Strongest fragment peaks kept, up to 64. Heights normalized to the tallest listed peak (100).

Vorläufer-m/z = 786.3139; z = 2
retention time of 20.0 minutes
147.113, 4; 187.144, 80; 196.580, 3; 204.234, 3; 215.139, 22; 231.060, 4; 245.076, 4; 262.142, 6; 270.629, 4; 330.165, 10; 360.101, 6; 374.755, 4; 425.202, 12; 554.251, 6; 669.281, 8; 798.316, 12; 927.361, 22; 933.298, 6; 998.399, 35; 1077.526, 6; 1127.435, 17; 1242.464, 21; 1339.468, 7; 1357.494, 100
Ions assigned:
147.113 → y1
187.144 → a2
215.139 → b2
231.060 → int DD
245.076 → int DE
262.142 → y2
330.165 → b3
425.202 → y3
554.251 → y4
669.281 → y5
798.316 → y6
927.361 → y7
998.399 → y8
1127.435 → y9
1242.464 → y10
1339.468 → y11-18
1357.494 → y11
Putative peptide: TLDDEAEEDEYDK [almost certain, 99%]
Modifications: none; Monoisotopic mass: 1570.6159 Da; Backbone bonds with an ion: 11 of 12; Precursor neutral mass: 1570.613 Da

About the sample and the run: The sample under study is from Arabidopsis thaliana. The peptides come from proteins digested with trypsin.